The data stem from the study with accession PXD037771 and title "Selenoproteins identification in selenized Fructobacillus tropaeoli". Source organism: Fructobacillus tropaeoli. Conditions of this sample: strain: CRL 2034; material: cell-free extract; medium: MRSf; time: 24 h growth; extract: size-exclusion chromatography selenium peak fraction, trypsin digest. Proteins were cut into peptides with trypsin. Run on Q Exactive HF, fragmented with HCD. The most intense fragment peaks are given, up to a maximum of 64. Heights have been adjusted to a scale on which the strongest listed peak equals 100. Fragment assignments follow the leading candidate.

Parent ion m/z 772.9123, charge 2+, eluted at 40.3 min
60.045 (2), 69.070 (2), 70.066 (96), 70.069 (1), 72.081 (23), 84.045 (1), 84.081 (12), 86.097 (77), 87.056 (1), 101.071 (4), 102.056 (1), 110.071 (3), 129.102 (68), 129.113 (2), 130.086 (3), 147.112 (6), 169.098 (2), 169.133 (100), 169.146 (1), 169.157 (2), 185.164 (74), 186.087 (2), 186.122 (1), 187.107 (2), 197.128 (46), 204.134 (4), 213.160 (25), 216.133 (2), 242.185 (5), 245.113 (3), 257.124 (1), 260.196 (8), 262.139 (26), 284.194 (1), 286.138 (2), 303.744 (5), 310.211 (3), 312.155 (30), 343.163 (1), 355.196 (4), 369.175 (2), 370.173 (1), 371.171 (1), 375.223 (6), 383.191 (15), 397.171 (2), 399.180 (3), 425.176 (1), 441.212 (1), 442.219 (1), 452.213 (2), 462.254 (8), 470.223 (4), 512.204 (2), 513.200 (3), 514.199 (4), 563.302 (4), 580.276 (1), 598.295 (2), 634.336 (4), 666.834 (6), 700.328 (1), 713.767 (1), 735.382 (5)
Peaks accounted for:
int(VP-CO)	169.133
Imm-P	70.066
Imm-L/I	86.097
a2	185.164
int(VP)	197.128
int(PVD)	312.155
y2	262.139
b2	213.160
Imm-V	72.081
int(PVDA)	383.191
Imm-K-NH3	84.081
y4	462.254
y13^2	666.834
y3	375.223
int(LK)	242.185
y7	735.382
y5	563.302
Imm-Q	101.071
y6	634.336
int(PVDAS)	470.223
y2-NH3	245.113
b3	310.211
int(VDA)	286.138
Imm-S	60.045
Imm-Q-NH3	84.045
Leading candidate: IVPVDASQTATSLKD
Confidence: 99%
Next best: n/a
Modified residues: none; Molecular formula: C66H113N17O25; Theoretical neutral mass: 1543.8094 Da; Precursor error: +0.4 ppm; Cleavages seen: 8 of 14; Protein match: Lipoprotein (FTRO_0060640, A0A3F3HAB5); Position in protein: 181-195; Measured neutral mass: 1543.810 Da; Stretches of unproven order: I1-V2, V4-Q8, K14-D15